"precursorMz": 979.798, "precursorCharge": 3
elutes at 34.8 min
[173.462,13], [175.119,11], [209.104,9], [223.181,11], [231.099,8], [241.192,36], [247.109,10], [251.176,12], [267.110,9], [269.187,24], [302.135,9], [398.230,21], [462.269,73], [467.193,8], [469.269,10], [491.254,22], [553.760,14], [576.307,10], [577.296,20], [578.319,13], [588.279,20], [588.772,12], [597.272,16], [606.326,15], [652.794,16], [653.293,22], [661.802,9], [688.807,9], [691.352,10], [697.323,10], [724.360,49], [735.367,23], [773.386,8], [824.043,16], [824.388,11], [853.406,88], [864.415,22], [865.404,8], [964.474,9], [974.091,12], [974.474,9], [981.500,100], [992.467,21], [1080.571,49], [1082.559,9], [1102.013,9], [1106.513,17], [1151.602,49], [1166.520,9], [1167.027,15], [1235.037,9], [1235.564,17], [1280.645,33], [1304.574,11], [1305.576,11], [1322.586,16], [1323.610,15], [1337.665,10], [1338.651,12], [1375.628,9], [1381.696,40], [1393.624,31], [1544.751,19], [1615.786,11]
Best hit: [+42.0106]-LLEAHEEQNSEAYTEAVKEFDSISR, 85%
Mods: acetylation on the N-terminus
Monoisotopic mass: 2936.3676 Da
Matched intensity: 85%
Bonds covered: 21 of 24
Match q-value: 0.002
Species: Mus musculus
Neutral mass: 2936.372 Da
Peaks accounted for: [(981.50, "y8"), (853.41, "y7"), (462.27, "y4"), (724.36, "y6"), (1151.60, "y10"), (1080.57, "y9"), (1381.70, "y12"), (241.19, "a2"), (1280.65, "y11"), (1393.62, "b12"), (269.19, "b2"), (735.37, "b6"), (864.42, "b7"), (491.25, "y8^2"), (653.29, "b11-NH3^2"), (992.47, "b8"), (398.23, "b3"), (577.30, "y5"), (588.28, "b10-H2O^2"), (1544.75, "y13"), (1106.51, "b9"), (1322.59, "b11"), (652.79, "b11-H2O^2"), (597.27, "b10^2"), (606.33, "b5"), (1167.03, "y20^2 iso1"), (553.76, "b9^2"), (588.77, "b10-NH3^2"), (251.18, "b2-H2O"), (175.12, "y1"), (1615.79, "y14"), (1305.58, "b11-NH3"), (1304.57, "b11-H2O"), (576.31, "y10^2"), (469.27, "b4"), (691.35, "y12^2"), (697.32, "b12^2"), (267.11, "internal HE"), (1102.01, "y19^2"), (1375.63, "b12-H2O"), (688.81, "b12-NH3^2"), (302.14, "internal TEA"), (661.80, "b11^2"), (964.47, "y8-NH3"), (974.47, "b8-H2O"), (209.10, "internal AH"), (1166.52, "y20^2"), (231.10, "internal TE")]

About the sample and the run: Source species: Mus musculus. The sample: material: cerebral cortex; treatment: naive (no nerve injury); fraction: 5. The sample was digested using trypsin. Acquisition details: instrument Orbitrap Fusion, fragmentation HCD.